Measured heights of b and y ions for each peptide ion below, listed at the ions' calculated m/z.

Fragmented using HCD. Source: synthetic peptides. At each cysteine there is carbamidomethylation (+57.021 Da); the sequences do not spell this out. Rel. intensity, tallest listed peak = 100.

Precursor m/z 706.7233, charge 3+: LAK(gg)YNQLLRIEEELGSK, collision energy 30
147.113 6 y1
185.128 10 b2
234.145 5 y2
291.166 8 y3
404.250 8 y4
427.266 21 b3
530.785 5 y9^2
533.293 3 y5
587.327 5 y10^2
590.330 3 b4
607.854 1 b9^2
643.869 4 y11^2
662.336 3 y6
707.899 7 y12^2
764.920 34 y13^2
791.378 3 y7
846.452 100 y14^2
857.960 3 b13^2
904.462 2 y8
967.521 50 y15^2
1003.039 30 y16^2
1060.563 1 y9

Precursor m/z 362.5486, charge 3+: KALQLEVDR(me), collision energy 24
189.135 31 y1
200.139 3 b2
202.119 4 y3^2
221.145 7 b4^2
304.162 36 y2
313.223 14 b3
323.182 2 y5^2
403.230 100 y3
441.282 36 b4
532.273 60 y4
554.366 28 b5
645.357 13 y5
683.409 7 b6

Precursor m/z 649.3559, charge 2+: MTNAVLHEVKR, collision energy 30
175.119 28 y1
233.095 17 b2
303.214 10 y2
347.138 18 b3
402.282 13 y3
418.175 46 b4
440.772 3 y7^2
476.290 15 y8^2
517.244 14 b5
531.325 18 y4
533.312 40 y9^2
583.836 45 y10^2
668.384 75 y5
767.387 5 b7
781.468 100 y6
880.536 66 y7
951.573 24 y8
995.498 5 b9
1065.616 37 y9
1166.664 6 y10

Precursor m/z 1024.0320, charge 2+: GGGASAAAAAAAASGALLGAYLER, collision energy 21
175.119 11 y1
243.109 1 b4
304.162 13 y2
401.178 7 b6
417.246 24 y3
472.215 14 b7
543.252 24 b8
580.309 37 y4
614.289 37 b9
651.346 21 y5
685.326 50 b10
708.367 100 y6
756.363 59 b11
821.452 43 y7
827.401 58 b12
898.438 51 b13
934.536 27 y8
985.470 39 b14
1005.573 18 y9
1042.491 7 b15
1062.594 72 y10
1113.528 20 b16
1149.626 68 y11
1220.663 60 y12
1226.612 23 b17
1291.700 54 y13
1339.696 35 b18
1362.738 45 y14
1396.718 8 b19
1433.775 33 y15
1467.755 12 b20
1504.812 22 y16
1575.849 13 y17
1630.818 6 b21
1646.886 7 y18
1717.923 1 y19
1743.902 3 b22
1872.945 3 b23

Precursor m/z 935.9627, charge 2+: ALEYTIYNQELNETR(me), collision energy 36
185.128 50 b2
189.135 18 y1
290.182 21 y2
314.171 29 b3
419.225 6 y3
477.234 5 b4
533.268 16 y4
578.282 7 b5
646.352 23 y5
775.394 17 y6
903.453 20 y7
1017.496 49 y8
1180.559 100 y9
1293.643 37 y10
1394.691 27 y11
1557.754 8 y12

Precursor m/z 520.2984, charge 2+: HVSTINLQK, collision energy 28
147.113 24 y1
237.135 61 b2
275.171 12 y2
324.167 3 b3
326.674 3 b6^2
383.216 6 b7^2
388.255 6 y3
425.214 3 b4
502.298 9 y4
538.298 6 b5
652.341 27 b6
716.430 6 y6
765.425 24 b7
803.462 100 y7
893.484 12 b8
902.531 36 y8

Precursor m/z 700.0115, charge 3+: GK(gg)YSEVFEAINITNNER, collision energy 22
175.119 3 y1
300.167 8 b2
304.162 3 y2
317.151 2 y5^2
373.693 3 y6^2
418.204 5 y3
430.715 11 y7^2
463.230 8 b3
487.257 8 y8^2
522.775 3 y9^2
527.746 16 b8^2
532.247 24 y4
550.262 2 b4
563.264 41 b9^2
587.297 2 y10^2
619.806 15 b10^2
633.295 100 y5
660.831 4 y11^2
676.828 23 b11^2
679.305 8 b5
710.365 2 y12^2
733.370 20 b12^2
746.379 35 y6
774.886 2 y13^2
778.373 25 b6
783.894 6 b13^2
860.422 91 y7
925.441 11 b7
973.506 18 y8
1044.543 8 y9
1054.484 14 b8
1125.521 48 b9
1173.586 3 y10
1238.605 12 b10
1352.648 7 b11

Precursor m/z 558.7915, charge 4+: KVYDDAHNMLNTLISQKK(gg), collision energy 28
228.171 2 b2
261.156 4 y1
302.674 7 y4^2
359.216 8 y5^2
389.251 16 y2
415.196 2 b7^2
434.536 2 b11^3
468.219 10 b12^3
472.217 9 b8^2
505.914 1 b13^3
506.261 3 b4
517.309 8 y3
537.737 20 b9^2
572.619 1 b15^3
594.279 26 b10^2
604.341 94 y4
621.288 5 b5
645.366 2 y10^2
651.301 65 b11^2
701.825 100 b12^2
717.425 80 y5
758.367 24 b13^2
814.909 2 b14^2
829.384 2 b7
830.509 4 y6
931.557 1 y7
943.427 1 b8
1187.551 2 b10

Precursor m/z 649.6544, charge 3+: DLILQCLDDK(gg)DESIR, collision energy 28
175.119 7 y1
229.118 59 b2
342.202 28 b3
375.235 8 y3
431.225 3 y6^2
455.286 4 b4
488.738 4 y7^2
504.278 12 y4
546.252 7 y8^2
602.794 6 y9^2
619.305 17 y5
682.809 34 y10^2
746.838 35 y11^2
803.380 100 y12^2
859.923 50 y13^2
861.442 10 y6
976.469 11 y7
1091.496 23 y8
1204.580 12 y9
1364.611 19 y10

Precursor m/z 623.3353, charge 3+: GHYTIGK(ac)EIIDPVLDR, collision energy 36
175.119 18 y1
195.088 9 b2
290.146 2 y2
300.179 9 y5^2
358.151 9 b3
400.208 4 b7^2
403.230 7 y3
459.199 9 b4
464.730 1 b8^2
502.298 5 y4
572.283 7 b5
599.351 100 y5
629.304 6 b6
714.378 23 y6
799.410 13 b7
827.462 18 y7
928.452 24 b8
940.546 6 y8
1041.536 6 b9
1069.589 4 y9

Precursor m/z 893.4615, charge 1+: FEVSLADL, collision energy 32
132.102 3 y1
247.129 11 y2
277.118 100 b2
318.166 6 y3
376.187 19 b3
431.250 2 y4
463.219 13 b4
518.282 2 y5
576.303 3 b5
647.340 1 b6